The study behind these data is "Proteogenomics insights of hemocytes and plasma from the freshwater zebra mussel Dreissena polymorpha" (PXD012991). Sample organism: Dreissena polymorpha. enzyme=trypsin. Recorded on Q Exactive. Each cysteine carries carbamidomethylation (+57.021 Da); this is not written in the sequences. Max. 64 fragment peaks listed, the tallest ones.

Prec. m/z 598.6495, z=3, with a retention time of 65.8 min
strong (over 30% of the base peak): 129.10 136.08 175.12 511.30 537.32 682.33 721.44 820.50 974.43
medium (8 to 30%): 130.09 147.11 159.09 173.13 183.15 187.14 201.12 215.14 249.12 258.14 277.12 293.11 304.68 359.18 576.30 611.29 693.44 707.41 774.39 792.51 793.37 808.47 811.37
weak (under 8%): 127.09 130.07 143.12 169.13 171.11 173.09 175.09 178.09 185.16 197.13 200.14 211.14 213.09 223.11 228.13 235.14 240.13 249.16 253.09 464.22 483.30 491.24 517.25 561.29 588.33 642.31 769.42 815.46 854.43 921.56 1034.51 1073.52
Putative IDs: {"RPTGVPLVYEAFSW[+15.9949]R": "likely"}
Precursor neutral mass: 1792.927 Da
Explained peaks:
m/z 136.08: immonium Y
m/z 159.09: immonium W
m/z 169.13: VP-CO internal
m/z 175.12: y1
m/z 183.15: PL-CO internal
m/z 197.13: VP internal
m/z 211.14: PL internal
m/z 240.13: TGV-H2O internal
m/z 258.14: TGV internal
m/z 293.11: YE internal
m/z 304.68: b6++
m/z 359.18: y2-H2O
m/z 464.22: y3
m/z 483.30: a5
m/z 511.30: b5
m/z 611.29: y4
m/z 682.33: y5
m/z 693.44: a7
m/z 721.44: b7
m/z 792.51: a8
m/z 793.37: y6-H2O
m/z 811.37: y6
m/z 820.50: b8
m/z 974.43: y7